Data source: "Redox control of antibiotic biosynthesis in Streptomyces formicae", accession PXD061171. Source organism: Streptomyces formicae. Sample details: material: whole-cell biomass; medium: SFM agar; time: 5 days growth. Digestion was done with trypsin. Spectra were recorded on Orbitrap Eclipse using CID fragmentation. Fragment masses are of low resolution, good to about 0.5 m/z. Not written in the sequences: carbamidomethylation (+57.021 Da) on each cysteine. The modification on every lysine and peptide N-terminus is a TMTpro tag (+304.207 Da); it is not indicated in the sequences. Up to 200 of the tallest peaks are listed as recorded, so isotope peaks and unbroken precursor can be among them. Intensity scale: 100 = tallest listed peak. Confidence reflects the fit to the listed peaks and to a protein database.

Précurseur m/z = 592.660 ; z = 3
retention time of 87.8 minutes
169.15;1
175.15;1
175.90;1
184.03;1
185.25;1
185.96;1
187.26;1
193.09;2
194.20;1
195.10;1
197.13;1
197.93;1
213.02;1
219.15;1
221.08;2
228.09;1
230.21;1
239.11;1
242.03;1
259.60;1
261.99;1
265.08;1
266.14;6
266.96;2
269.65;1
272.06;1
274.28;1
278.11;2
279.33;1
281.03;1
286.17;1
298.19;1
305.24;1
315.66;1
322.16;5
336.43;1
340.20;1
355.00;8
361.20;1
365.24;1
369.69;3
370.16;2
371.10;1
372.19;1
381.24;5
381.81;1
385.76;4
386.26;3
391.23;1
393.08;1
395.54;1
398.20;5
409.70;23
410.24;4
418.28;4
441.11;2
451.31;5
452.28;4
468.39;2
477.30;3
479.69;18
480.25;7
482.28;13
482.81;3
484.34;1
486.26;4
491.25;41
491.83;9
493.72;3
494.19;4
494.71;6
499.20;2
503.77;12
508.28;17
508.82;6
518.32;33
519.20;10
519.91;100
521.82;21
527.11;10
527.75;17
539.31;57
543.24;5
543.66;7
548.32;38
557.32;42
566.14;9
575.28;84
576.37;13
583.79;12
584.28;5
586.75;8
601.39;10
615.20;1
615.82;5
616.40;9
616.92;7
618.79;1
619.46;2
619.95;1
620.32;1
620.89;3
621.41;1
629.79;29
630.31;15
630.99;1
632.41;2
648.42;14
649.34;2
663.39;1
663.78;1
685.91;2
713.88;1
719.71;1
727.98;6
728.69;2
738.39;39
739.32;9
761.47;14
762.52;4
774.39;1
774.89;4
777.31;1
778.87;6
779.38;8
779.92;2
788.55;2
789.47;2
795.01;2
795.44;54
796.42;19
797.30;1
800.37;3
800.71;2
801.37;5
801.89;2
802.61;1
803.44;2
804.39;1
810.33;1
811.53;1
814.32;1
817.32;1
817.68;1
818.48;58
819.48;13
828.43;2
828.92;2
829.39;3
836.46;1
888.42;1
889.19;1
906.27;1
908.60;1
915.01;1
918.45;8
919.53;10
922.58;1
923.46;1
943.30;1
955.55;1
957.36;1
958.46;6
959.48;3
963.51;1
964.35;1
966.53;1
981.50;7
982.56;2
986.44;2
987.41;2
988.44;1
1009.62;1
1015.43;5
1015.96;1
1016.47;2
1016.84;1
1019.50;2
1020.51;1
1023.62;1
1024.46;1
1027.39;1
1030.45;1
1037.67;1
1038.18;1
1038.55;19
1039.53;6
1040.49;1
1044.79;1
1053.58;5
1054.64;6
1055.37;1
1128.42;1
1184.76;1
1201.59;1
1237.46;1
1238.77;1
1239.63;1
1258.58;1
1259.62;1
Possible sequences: {"LTELGYGYGPVFR": 0.99}
Backbone bonds with an ion: 9 of 12; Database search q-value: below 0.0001; Organism: Streptomyces formicae; Observed mass: 1774.958 Da; Stretches of unproven order: T2-E3, P10-V11, F12-R13
Peak assignments:
322.16  y_2
369.69  y_6^2+
398.20  y_7^2+
409.70  b_5^2+
418.28  b_1
479.69  y_8^2+
482.28  b_6-18^2+
491.25  b_6^2+ or a_2
508.28  y_9^2+
518.32  y_4
519.20  y_4 13C
519.91  b_7^2+
557.32  y_5-18
575.28  y_5
576.37  y_5 13C
586.75  parent-18^3+
601.39  b_8^2+
629.79  b_9^2+ or y_11^2+
648.42  b_3
649.34  b_3 13C
727.98  b_11^2+
738.39  y_6
739.32  y_6 13C
761.47  b_4
762.52  b_4 13C
795.44  y_7
796.42  y_7 13C
818.48  b_5
819.48  b_5 13C
958.46  y_8
959.48  y_8 13C
981.50  b_6
982.56  b_6 13C
1015.43  y_9
1038.55  b_7
1039.53  b_7 13C